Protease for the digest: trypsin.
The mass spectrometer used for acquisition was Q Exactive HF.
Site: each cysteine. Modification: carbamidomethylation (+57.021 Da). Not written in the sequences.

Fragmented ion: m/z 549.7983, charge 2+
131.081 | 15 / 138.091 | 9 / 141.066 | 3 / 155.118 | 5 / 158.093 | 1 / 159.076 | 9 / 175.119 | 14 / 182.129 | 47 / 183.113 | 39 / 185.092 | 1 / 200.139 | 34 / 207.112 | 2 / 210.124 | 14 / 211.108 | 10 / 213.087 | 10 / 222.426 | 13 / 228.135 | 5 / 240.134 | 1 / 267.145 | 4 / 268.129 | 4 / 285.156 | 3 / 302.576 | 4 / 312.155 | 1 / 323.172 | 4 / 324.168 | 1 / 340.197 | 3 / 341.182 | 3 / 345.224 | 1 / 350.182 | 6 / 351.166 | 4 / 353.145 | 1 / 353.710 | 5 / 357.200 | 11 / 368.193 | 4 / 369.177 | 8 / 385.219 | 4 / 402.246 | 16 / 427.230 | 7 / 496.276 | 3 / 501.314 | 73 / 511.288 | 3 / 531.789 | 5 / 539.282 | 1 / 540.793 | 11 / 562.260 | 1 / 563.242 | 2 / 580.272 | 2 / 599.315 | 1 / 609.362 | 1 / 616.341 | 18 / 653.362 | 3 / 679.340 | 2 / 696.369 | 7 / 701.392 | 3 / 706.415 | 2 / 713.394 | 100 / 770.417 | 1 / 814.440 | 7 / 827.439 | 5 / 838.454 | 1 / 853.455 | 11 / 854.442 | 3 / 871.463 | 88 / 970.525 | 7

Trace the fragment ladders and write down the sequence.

Precursor record: m/z 549.7983 | charge 2+ | neutral mass 1097.582 Da.

Take water plus a proton (19.018) as the start and read the y series from the C-terminus:
y1 175.119: +156.101 = R
y3 345.224: +170.105 = possibly A + V, or G + L/I (order not shown)
y4 402.246: +57.022 = G
y5 501.314: +99.068 = V
y6 616.341: +115.027 = D
y7 713.394: +97.053 = P
y8 814.440: +101.046 = T
y9 871.463: +57.023 = G
y10 970.525: +99.062 = V
Subtracting the last y ion from MH+: 128.06 = Q

b series (read from the N-terminus; start 1.007, a proton):
b2 228.135: +227.128 = possibly A + R, or L/I + N, or Q + V (order not shown)
b3 285.156: +57.021 = G

So far the sequence reads QVGTPDVG(170.105 Da)R, with masses in place of the unread parts.

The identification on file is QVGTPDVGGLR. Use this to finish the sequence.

GL accounts for the 170.105 gap (calc. 170.106).
Calculated mass 1097.583 Da; observed 1097.582 Da.

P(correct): 0.99
Annotated peaks: 131.081 int. GT-CO | 141.066 int. GT-H2O | 158.093 y1-NH3 | 159.076 int. GT | 175.119 y1 | 185.092 int. PD-CO | 200.139 a2 | 210.124 b2-H2O | 211.108 b2-NH3 | 213.087 int. PD | 228.135 b2 | 267.145 b3-H2O | 268.129 b3-NH3 | 285.156 b3 | 312.155 int. PDV | 345.224 y3 | 357.200 y7^2+ | 368.193 b4-H2O | 369.177 b4-NH3 | 385.219 y4-NH3 | 402.246 y4 | 427.230 y9-H2O^2+ | 501.314 y5 | 539.282 int. PDVGGL | 540.793 precursor-H2O^2+ | 580.272 b6-H2O | 599.315 y6-NH3 | 616.341 y6 | 679.340 b7-H2O | 696.369 y7-NH3 | 713.394 y7 | 814.440 y8 | 853.455 y9-H2O | 854.442 y9-NH3 | 871.463 y9 | 970.525 y10